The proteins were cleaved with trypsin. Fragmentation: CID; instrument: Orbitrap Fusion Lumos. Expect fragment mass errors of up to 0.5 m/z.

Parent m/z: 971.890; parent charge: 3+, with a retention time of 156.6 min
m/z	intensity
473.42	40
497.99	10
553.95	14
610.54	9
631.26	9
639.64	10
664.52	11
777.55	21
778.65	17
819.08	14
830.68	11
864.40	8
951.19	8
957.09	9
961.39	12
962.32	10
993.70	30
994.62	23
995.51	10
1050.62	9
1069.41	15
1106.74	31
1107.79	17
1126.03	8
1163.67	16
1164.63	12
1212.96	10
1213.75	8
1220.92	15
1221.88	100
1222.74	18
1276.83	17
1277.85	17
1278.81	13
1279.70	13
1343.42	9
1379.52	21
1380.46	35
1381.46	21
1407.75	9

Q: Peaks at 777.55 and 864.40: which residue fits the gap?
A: The spacing comes out at 86.85. That corresponds to serine (S), residue mass 87.03.

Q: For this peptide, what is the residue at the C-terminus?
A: K, lysine.

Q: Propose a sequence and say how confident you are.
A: [TMT6plex]-GYTLLSEGIDEMVGIIYK[TMT6plex]PK[TMT6plex]
Match confidence: 99%

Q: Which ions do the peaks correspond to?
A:
ion	m/z
y2	473.42
y5^2	553.95
y6^2	610.54
b4	664.52
b5	777.55
y3	830.68
b6	864.40
y13^2 or b16^2	961.39
y4 or b7	993.70
b8	1050.62
y15^2	1069.41
y5	1106.74
y5+i	1107.79
y16^2	1126.03
b9	1163.67
b9+i	1164.63
y7	1276.83
b11	1407.75

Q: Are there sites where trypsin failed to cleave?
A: Missed cleavages: none.

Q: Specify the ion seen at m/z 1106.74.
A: m/z 1106.74 is y5: the last 5 residues (IYKPK), charge 1+.

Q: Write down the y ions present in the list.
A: y2, y3, y5, y6, y7, y15 and y16.